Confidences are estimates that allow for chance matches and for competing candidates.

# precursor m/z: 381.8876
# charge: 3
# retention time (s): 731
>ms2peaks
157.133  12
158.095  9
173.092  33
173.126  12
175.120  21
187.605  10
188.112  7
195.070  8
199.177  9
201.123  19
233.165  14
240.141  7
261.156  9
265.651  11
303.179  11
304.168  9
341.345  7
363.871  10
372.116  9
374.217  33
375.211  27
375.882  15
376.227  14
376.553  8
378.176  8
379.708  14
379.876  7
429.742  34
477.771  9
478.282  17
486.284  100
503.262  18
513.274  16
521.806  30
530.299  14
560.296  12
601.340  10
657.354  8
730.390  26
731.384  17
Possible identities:
1) TALKENLAQR, 99%
Elemental formula: C48H86N16O16
Monoisotopic mass: 1142.6408 Da
Precursor error: +0.2 ppm
Bonds covered: 9 of 9
Protein's organism: Akkermansia muciniphila
Neutral mass: 1142.641 Da
Order taken from the database: none
Ion assignments: 175.12 is y1; 303.18 is y2; 374.22 is y3; 601.34 is y5; 730.39 is y6; 429.74 is y7++; 486.28 is y8++; 521.81 is y9++; 173.09 is b2; 657.35 is b6; 158.10 is y1-NH3; 477.77 is y8-NH3++; 375.88 is prec-H2O+++

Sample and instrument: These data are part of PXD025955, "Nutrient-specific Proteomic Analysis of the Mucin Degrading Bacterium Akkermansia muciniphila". Sample: Akkermansia muciniphila ATCC BAA-835. Whole-cell proteins separated by SDS-PAGE, in-gel reduced, alkylated and trypsin digested; nano-LC-MS/MS on nanoACQUITY UPLC with LTQ Orbitrap XL or Eksigent nanoLC-2D with LTQ XL. Sample conditions: strain: ATCC BAA-835; material: whole cells. Digested with trypsin.